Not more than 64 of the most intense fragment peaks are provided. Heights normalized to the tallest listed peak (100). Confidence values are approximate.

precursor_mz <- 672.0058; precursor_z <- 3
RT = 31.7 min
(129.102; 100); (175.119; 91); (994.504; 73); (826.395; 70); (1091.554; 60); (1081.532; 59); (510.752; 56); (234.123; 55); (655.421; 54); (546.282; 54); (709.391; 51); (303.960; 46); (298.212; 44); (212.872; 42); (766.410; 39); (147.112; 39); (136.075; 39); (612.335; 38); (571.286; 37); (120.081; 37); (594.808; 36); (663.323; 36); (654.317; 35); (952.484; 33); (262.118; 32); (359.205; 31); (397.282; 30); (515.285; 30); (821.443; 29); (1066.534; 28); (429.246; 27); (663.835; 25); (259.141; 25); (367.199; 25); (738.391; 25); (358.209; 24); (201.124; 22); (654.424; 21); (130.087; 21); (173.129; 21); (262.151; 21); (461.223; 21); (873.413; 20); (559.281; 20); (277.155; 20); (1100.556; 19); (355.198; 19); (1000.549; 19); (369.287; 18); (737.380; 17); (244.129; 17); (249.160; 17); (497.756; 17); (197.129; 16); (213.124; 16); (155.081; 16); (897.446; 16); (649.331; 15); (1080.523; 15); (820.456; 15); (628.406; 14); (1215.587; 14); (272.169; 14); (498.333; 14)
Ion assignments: 147.11: y1 +K, 515.29: y5, 612.34: y6 +P, 709.39: y7 +P, 766.41: y8 +G, 897.45: y9 +M, 994.50: y10 +P, 497.76: y10^2, 1091.55: y11 +P, 546.28: y11^2, 594.81: y12^2 +P, 197.13: b2 +VP, 355.20: b4 +AS, 826.40: b9, 129.10: y1-H2O, 130.09: y1-NH3
ID: VPASETSPGPPPMGPPPPSSK
Estimated confidence: almost certain
Monoisotopic mass: 2012.9877 Da; Mass error: +3.9 ppm; Share of listed intensity explained: 33%; Backbone bonds with an ion: 11 of 20; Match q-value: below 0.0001; Species: Homo sapiens; Neutral mass: 2012.996 Da

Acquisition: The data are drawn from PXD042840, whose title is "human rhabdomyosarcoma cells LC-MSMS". The biological source of the sample is Homo sapiens. Sample details: strain: RD cell line; EV-A71 strain H; material: cells; medium: DMEM with 2% FBS; treatment: EV-A71 infection + Pien Tze Huang; dose: 20 µg/mL Pien Tze Huang; MOI 0.01; time: 24 h. Enzyme: trypsin. Setup: Q Exactive HF, HCD.